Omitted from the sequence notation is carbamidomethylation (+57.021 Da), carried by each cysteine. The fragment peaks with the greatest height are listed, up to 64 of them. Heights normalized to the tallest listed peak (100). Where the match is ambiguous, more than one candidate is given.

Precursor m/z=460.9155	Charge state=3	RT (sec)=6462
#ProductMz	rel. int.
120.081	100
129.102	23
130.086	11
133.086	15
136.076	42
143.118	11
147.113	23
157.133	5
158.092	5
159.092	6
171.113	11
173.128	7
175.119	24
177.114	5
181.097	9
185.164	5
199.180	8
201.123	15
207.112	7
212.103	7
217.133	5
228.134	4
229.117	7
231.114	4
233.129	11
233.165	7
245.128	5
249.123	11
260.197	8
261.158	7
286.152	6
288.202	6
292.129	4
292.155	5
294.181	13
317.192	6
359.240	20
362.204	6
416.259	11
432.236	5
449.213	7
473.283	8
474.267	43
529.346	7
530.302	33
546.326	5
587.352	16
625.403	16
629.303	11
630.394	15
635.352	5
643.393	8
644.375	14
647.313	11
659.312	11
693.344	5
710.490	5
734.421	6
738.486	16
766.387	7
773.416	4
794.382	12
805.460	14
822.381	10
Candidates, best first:
1. ERYPTFIDALR | 0.99
Chemical formula: C63H97N17O18
Error: +3.6 ppm
Bond coverage: 8 of 10
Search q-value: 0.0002
Annotation: [(175.119, "y1"), (288.202, "y2"), (359.240, "y3"), (474.267, "y4"), (587.352, "y5"), (294.181, "y5^2"), (734.421, "y6"), (286.152, "b2"), (449.213, "b3"), (647.313, "b5"), (794.382, "b6"), (158.092, "y1-NH3"), (629.303, "b5-H2O"), (766.387, "a6"), (201.123, "int(ID-CO)"), (229.117, "int(ID)"), (231.114, "int(TF-H2O)"), (233.165, "int(FI-CO)"), (249.123, "int(TF)"), (261.158, "int(FI)"), (362.204, "int(TFI)"), (120.081, "immonium F"), (136.076, "immonium Y")]

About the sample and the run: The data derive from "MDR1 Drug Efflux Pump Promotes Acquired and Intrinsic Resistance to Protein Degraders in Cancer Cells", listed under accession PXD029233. Sample from Homo sapiens. Conditions of this sample: strain: SUM159; material: cancer cells; resistance: MZ1-resistant; extract: total proteome. The protein sample was treated with trypsin for digestion. Fragmented by HCD.